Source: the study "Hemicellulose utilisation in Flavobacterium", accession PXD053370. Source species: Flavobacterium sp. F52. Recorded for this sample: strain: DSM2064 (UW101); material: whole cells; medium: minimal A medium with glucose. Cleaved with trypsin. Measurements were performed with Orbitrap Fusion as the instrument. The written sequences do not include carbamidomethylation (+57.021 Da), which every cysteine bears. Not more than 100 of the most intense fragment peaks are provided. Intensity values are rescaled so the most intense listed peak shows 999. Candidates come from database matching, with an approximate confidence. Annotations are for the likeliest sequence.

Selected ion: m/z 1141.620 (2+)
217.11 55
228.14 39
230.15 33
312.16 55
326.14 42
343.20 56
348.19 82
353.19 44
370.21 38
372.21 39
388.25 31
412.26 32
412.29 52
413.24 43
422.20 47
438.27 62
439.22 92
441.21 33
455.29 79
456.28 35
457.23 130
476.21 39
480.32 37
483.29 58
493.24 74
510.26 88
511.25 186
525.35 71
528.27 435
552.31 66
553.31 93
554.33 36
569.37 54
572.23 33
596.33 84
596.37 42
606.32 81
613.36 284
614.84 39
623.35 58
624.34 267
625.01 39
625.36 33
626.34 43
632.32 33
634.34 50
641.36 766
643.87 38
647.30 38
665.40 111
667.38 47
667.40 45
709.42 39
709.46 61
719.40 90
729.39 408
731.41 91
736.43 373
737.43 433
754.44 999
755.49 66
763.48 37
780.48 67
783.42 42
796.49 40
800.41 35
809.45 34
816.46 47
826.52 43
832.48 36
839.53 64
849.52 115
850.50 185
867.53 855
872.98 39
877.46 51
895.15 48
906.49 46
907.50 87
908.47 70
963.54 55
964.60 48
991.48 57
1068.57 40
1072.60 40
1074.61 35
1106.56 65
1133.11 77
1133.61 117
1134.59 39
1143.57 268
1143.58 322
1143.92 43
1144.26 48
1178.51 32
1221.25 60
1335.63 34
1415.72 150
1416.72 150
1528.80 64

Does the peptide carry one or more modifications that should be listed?
No modification to report.

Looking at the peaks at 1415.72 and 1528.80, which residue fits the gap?
Subtraction gives 113.08, which matches the residue mass of leucine or isoleucine (L/I) (113.08).

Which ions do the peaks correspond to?
b8+ (754.44) | b9+ (867.53) | b7+ (641.36) | b6+ (528.27) | b8-NH3+ (737.43) | y7+ (729.39) | b8-H2O+ (736.43) | a7+ (613.36) | b7-NH3+ (624.34) | b6-NH3+ (511.25) | b9-NH3+ (850.50) | y13+ (1415.72) | y13+ isotope (1416.72) | b5+ (457.23) | prec-NH3++ isotope (1133.61) | b9-H2O+ (849.52) | b5-H2O+ (439.22) | b6-H2O+ (510.26) | y3+ (348.19) | prec-NH3++ (1133.11) | a9+ (839.53) | y14+ (1528.80) | b7-H2O+ (623.35) | y9+ (991.48) | b4+ (343.20) | PDV internal (312.16) | b10+ (964.60) | IANA internal (370.21) | y6+ (632.32) | NALI internal (412.26)

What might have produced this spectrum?
ASIANALILPDVIDFPANVNSK
Reliability: high

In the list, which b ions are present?
b4, b5, b6, b7, b8, b9 and b10.